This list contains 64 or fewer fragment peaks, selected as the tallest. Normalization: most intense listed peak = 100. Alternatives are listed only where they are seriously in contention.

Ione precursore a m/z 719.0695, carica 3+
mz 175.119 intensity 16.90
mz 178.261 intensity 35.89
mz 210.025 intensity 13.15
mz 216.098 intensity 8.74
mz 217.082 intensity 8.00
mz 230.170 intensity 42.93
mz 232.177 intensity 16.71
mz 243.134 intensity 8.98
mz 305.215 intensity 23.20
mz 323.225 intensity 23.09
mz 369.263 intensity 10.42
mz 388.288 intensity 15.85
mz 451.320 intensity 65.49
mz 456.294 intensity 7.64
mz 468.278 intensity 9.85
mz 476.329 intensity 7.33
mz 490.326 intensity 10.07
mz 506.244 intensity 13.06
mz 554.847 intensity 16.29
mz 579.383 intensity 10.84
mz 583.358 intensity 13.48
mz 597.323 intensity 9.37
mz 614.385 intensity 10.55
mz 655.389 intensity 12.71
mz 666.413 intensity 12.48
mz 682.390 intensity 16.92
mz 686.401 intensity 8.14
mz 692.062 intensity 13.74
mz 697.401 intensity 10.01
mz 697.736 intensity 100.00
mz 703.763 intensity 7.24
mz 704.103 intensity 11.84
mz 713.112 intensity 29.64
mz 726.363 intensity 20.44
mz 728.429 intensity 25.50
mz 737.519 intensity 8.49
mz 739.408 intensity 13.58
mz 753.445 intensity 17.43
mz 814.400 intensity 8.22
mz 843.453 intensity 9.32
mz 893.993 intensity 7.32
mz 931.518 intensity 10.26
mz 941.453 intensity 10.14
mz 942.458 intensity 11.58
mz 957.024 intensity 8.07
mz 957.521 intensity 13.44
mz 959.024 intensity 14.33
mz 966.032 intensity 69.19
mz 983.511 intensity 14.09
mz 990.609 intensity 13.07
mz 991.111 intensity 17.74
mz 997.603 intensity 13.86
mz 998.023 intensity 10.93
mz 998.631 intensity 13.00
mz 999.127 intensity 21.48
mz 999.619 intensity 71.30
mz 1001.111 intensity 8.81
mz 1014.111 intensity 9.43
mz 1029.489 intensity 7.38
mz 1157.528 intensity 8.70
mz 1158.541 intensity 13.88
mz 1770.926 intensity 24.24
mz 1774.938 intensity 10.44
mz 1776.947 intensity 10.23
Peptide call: [+304.2071]-K[+304.2071]LEEGM[+15.9949]DNYK[+304.2071] (confidence 99%)
PTMs: a TMTpro tag on the N-terminus, a TMTpro tag on K1, oxidation on M6 and a TMTpro tag on K10
Elemental formula: C76[13C]21H158N16[15N]6O29S
Mass error: +2.5 ppm
Share of listed intensity explained: 28%
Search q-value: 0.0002
Species: Mus musculus
Explained peaks: 305.215 -> cleaved tag; 369.263 -> b1²⁺; 451.320 -> y1; 490.326 -> b3²⁺; 554.847 -> b4²⁺; 583.358 -> b5²⁺; 614.385 -> y2; 697.736 -> prec-CH4SO³⁺; 728.429 -> y3; 737.519 -> b1; 843.453 -> y4; 983.511 -> y6-CH4SO; 1158.541 -> y7-H2O
Looks chimeric with: [+304.2071]-YEESQSELESSQK[+304.2071], charge 3, m/z 718.04; its peaks: 579.383 -> y2; 597.323 -> b2; 666.413 -> y3; 726.363 -> b3; 753.445 -> y4; 941.453 -> b5; 1157.528 -> b7

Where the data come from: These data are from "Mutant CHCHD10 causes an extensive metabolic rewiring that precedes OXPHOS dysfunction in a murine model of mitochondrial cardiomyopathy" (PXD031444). Sample source (organism): Mus musculus. Experimental condition: material: heart. The protease here was trypsin. Note that the data were acquired on Orbitrap Fusion Lumos with HCD fragmentation.